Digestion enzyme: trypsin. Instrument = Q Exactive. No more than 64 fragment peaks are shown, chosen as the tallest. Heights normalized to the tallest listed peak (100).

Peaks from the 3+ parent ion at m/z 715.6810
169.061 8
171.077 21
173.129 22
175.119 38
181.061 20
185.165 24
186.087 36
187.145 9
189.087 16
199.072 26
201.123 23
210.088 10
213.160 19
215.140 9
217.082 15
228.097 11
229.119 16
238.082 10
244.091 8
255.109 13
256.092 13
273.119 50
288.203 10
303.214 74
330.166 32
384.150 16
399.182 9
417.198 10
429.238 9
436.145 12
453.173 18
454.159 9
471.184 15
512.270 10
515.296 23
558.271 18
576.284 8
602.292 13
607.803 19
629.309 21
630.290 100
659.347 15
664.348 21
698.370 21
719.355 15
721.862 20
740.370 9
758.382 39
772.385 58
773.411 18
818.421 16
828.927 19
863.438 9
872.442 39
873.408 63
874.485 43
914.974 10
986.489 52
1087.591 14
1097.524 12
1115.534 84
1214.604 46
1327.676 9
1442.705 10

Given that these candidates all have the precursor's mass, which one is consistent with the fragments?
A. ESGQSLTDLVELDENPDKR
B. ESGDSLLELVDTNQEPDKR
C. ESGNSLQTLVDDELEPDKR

ESGQSLTDLVELDENPDKR, candidate A.

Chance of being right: 99%
Peak assignments: y9 = 1115.534; y2 = 303.214; y7 = 873.408; y13(2+) = 772.385; y8 = 986.489; internal SGQ = 273.119; y10 = 1214.604; y6 = 758.382; y15(2+) = 872.442; y1 = 175.119; internal GQ = 186.087; internal LTD = 330.166; b2-H2O = 199.072; internal LV-CO = 185.165; y4 = 515.296; internal SL = 201.123; internal SL-CO = 173.129; y11(2+) = 664.348; y12(2+) = 721.862; y10(2+) = 607.803; y14(2+) = 828.927; internal LV = 213.160; y9(2+) = 558.271; a2 = 189.087; internal DL = 229.119; b4-H2O = 384.150; b2 = 217.082; b5-H2O = 471.184; b3-H2O = 256.092; internal SGQ-H2O = 255.109; y9-H2O = 1097.524; internal SLTD = 417.198; y12 = 1442.705; internal LT = 215.140; y11 = 1327.676; internal TDLV = 429.238; internal LT-CO = 187.145; y15-H2O(2+) = 863.438; y6-H2O = 740.370; internal EN = 244.091